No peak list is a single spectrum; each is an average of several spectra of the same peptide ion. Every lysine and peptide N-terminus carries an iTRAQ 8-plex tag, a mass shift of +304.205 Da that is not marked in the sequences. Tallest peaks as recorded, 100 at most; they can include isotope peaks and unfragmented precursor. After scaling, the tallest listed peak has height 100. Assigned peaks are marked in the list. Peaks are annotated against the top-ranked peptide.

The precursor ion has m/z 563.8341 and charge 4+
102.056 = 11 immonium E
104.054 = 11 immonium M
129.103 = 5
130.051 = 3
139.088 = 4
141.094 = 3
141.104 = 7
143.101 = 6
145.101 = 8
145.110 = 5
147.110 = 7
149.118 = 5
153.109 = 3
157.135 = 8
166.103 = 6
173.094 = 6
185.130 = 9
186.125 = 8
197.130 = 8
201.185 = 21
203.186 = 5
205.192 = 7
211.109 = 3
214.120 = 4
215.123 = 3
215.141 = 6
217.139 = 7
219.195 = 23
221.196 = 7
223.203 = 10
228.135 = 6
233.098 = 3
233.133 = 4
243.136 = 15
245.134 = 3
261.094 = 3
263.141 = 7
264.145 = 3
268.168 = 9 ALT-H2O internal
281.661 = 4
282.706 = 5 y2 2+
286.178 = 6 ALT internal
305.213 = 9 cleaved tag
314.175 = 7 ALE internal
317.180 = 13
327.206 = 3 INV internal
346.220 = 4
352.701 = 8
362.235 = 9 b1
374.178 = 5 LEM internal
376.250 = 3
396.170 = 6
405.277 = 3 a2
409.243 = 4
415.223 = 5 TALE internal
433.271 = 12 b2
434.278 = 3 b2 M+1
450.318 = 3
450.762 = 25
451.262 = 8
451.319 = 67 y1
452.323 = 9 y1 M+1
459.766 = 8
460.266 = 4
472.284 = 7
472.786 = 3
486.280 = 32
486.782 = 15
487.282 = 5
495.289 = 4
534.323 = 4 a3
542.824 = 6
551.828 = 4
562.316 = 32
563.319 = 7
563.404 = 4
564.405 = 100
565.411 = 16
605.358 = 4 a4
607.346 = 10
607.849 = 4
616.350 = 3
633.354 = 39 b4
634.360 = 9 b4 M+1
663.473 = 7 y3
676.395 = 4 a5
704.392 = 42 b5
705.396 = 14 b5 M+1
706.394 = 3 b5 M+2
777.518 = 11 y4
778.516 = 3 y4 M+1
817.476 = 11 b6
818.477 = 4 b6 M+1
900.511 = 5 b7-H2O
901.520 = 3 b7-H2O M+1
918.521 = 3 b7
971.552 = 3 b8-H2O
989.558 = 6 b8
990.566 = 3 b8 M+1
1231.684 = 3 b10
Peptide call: GAEAALTALEMINVLK
Posterior probability: 99%
Other contenders: none
Backbone bonds with an ion: 12 of 15 | Taxon: Escherichia coli | Order taken from the database: E3-A4, L9-E10, M11-I12

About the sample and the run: The material is from Escherichia coli. How were the ions fragmented? By HCD.